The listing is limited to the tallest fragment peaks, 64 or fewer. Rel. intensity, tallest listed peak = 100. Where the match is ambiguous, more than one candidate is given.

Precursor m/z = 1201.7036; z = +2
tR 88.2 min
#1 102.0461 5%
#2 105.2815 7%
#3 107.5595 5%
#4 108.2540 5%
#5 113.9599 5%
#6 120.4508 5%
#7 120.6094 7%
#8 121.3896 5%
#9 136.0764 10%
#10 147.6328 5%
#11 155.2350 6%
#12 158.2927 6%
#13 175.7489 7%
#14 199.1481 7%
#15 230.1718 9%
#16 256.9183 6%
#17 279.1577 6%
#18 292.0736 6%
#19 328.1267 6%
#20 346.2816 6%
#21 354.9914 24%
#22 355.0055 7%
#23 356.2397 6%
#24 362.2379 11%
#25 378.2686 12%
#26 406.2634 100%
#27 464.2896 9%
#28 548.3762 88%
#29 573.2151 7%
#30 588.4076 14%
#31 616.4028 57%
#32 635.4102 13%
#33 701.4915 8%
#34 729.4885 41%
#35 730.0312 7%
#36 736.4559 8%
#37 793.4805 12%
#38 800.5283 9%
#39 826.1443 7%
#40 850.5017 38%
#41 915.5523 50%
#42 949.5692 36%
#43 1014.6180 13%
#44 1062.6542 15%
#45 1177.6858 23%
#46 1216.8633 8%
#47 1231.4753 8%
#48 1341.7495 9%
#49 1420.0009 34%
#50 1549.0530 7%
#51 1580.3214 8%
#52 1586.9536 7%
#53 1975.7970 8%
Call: (+304.21)-TPLIADVYYIVGGTSPK(+304.21)
Confidence: almost certain
Also possible: -
Formula: C100[13C]14H182N20[15N]4O31; Precursor error: +7.2 ppm; Matched intensity: 66%; Cleavages seen: 14 of 16; Taxon: Mus musculus; Neutral mass: 2401.393 Da; Stretches of unproven order: P2-L3, P16-K17
Peak labels:
136.0764	immonium Y
378.2686	a1
406.2634	b1
548.3762	y2
588.4076	a3
616.4028	b3
635.4102	y3
701.4915	a4
729.4885	b4
736.4559	y4
793.4805	y5
800.5283	b5
850.5017	y6
915.5523	b6
949.5692	y7
1014.6180	b7
1062.6542	y8
1177.6858	b8

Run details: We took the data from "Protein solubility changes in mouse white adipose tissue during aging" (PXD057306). Sample: Mus musculus. Recorded for this sample: run type: fraction series; material: white adipose tissue; fraction: basic pH reverse phase fraction 12. The protease here was trypsin. MS2 spectra: HCD, acquired on Q Exactive HF.